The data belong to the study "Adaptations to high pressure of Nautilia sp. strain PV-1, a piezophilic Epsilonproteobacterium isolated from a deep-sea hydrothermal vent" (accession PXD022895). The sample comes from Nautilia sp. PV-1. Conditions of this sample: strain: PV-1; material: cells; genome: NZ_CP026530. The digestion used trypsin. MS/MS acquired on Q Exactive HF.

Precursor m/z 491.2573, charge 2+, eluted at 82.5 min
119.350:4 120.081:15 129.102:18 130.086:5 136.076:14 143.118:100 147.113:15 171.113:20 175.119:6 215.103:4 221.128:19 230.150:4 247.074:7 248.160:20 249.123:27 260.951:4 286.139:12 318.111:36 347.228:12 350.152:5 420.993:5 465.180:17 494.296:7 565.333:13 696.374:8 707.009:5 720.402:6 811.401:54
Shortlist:
#1 AVDMAFVTK 0.99
Mods: none
Calculated mass: 980.5001 Da
Mass error: -0.1 ppm
Share of listed intensity explained: 81%
Backbone bonds with an ion: 7 of 8
Residues whose order the peaks leave open: A1-V2
Fragment ions: 147.113 y1 +K, 248.160 y2 +T, 347.228 y3 +V, 494.296 y4 +F, 565.333 y5 +A, 696.374 y6 +M, 811.401 y7 +D, 171.113 b2 +AV, 286.139 b3 +D, 129.102 y1-18, 130.086 y1-17, 230.150 y2-18, 143.118 a2, 215.103 int(VD), 247.074 int(DM), 318.111 int(DMA), 350.152 int(MAF), 465.180 int(DMAF), 120.081 Imm-F